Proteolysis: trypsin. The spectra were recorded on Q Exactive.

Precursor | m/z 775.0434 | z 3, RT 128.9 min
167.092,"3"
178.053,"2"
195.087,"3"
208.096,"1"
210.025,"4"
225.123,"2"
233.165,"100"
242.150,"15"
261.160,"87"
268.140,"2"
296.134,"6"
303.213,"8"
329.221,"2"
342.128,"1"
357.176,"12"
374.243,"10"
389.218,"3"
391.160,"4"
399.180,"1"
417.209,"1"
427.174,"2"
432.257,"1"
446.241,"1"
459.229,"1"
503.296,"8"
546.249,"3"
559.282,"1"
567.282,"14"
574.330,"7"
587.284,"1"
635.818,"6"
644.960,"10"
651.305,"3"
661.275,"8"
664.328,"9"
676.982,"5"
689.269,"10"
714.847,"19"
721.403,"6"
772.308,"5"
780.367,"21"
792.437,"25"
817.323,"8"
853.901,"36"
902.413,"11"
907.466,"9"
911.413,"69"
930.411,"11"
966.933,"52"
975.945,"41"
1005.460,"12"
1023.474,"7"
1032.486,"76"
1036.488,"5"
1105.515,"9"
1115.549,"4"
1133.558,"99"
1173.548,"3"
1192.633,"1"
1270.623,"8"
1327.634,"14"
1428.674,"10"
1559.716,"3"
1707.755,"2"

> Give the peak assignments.
y2 +RK: 303.213
y3 +E: 432.257
y4 +A: 503.296
y5 +A: 574.330
y6 +F: 721.403
y7 +A: 792.437
y8 +D: 907.466
y9 +E: 1036.488
y10 +P: 1133.558
y10 2+: 567.282
y11 +H: 1270.623
y11 2+: 635.818
y12 +G: 1327.634
y12 2+: 664.328
y13 +T: 1428.674
y13 2+: 714.847
y14 +M: 1559.716
y14 2+: 780.367
y15 2+ +F: 853.901
y16 2+ +D: 911.413
y19 2+ +FLQ: 1105.515
b2 +LF: 261.160
b3 +L: 374.243
y10-H2O: 1115.549
y17-NH3 2+: 966.933
y18-NH3 2+: 1023.474
b10-NH3: 1173.548
b10-NH3 2+: 587.284
b16-NH3 2+: 902.413
a2: 233.165
int(GH-CO): 167.092
int(GH): 195.087
int(LQ): 242.150
int(TGH): 296.134
int(PED): 342.128
int(LQD): 357.176
int(FLQ): 389.218
int(QDF): 391.160
int(MTGH): 427.174

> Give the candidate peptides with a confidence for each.
LFLQDFMTGHPEDAFAAERK [confident]

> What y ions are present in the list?
y2, y3, y4, y5, y6, y7, y8, y9, y10, y11, y12, y13, y14, y15, y16 and y19.

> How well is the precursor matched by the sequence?
The theoretical m/z is 775.0440, which gives an error of -0.8 ppm.

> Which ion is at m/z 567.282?
What appears at m/z 567.282 is y10 2+, namely the last 10 residues (PEDAFAAERK), charge 2+.

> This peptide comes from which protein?
NADP-dependent oxidoreductase domain-containing protein (C07D8.6, P91020), residues 298 to 317.